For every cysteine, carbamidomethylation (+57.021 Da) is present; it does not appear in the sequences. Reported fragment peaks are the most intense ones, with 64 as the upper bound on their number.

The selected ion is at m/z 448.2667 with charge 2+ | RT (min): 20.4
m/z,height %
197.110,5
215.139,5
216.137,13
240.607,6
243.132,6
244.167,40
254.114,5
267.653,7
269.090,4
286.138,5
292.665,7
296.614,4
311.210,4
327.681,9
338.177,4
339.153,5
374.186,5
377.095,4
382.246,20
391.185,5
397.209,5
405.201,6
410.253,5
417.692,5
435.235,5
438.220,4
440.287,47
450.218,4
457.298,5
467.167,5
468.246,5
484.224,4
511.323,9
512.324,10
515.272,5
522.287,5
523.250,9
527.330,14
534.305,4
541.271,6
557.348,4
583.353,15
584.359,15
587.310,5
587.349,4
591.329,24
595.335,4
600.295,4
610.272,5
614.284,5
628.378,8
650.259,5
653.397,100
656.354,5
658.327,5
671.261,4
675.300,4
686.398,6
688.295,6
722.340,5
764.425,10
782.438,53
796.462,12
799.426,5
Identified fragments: y_2 +PK = 244.167, y_4 +PV = 440.287, y_5 +A = 511.323, y_7 +AA = 653.397, y_8 +E = 782.438, b_2 +LE = 243.132, y_8-18 = 764.425, a_2 = 215.139
Top candidate: LEAAAPVPK
Probability correct: 99%
Theoretical neutral mass: 894.5175 Da
Bonds covered: 5 of 8
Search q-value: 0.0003
Source protein: Tetraacyldisaccharide 4'-kinase (lpxK, B8GYH3)
Position in protein: 228-236

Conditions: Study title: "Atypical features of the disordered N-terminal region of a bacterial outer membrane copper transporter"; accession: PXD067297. The sample material stems from Caulobacter vibrioides NA1000. Conditions of this sample: strain: NA1000; medium: PYE. Proteins were proteolysed with trypsin. The mass spectrometer used for acquisition was timsTOF Pro.